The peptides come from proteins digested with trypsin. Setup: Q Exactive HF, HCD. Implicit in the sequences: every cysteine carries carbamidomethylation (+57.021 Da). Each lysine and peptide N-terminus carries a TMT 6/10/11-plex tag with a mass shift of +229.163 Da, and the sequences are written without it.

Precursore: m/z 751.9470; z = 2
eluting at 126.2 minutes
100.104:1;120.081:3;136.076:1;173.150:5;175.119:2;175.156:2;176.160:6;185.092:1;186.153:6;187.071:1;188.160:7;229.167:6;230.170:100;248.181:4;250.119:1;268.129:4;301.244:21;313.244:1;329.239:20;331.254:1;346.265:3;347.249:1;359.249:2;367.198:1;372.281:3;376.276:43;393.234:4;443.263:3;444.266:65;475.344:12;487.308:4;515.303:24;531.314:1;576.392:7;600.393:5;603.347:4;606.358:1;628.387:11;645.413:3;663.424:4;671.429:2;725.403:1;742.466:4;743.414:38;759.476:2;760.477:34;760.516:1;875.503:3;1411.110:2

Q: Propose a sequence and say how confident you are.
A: {"VDALDPSTVK": 0.99}

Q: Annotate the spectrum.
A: 185.092 is int PS, 187.071 is int DA, 230.170 is whole tag, 301.244 is a1, 329.239 is b1, 359.249 is y1-NH3, 376.276 is y1, 444.266 is b2, 475.344 is y2, 487.308 is a3, 515.303 is b3, 576.392 is y3, 600.393 is a4, 628.387 is b4, 645.413 is y4-H2O, 663.424 is y4, 725.403 is b5-H2O, 742.466 is y5-H2O, 743.414 is b5, 760.477 is y5, 875.503 is y6